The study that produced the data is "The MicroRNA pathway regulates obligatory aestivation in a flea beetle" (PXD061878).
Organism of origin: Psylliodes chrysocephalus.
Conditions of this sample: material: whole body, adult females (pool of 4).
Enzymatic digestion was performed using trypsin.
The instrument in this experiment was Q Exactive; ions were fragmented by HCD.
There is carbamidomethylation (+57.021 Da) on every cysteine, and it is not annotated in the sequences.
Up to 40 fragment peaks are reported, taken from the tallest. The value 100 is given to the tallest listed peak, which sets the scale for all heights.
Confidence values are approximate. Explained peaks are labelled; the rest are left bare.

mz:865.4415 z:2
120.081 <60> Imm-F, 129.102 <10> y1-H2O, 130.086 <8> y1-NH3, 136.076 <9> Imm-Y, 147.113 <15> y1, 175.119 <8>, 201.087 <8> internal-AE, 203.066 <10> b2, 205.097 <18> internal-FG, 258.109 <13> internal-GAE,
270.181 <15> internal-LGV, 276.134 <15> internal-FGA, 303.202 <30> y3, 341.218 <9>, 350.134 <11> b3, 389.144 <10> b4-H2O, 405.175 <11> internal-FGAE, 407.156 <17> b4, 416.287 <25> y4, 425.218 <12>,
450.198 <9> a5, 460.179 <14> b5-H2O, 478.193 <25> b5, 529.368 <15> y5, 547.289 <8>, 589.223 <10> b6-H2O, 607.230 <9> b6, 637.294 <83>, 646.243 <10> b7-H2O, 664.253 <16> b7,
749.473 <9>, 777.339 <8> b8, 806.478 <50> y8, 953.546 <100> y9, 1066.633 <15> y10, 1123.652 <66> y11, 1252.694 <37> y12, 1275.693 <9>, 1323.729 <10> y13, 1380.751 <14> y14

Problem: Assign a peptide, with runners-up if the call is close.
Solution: SDFGAEGIFGGYLLGVK
Confidence in the match: 0.99

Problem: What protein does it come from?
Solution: Coatomer subunit beta' (PSYICH_LOCUS5476, A0A9P0CRC7), residues 428 to 444.

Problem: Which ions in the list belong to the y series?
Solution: y1, y3, y4, y5, y8, y9, y10, y11, y12, y13 and y14.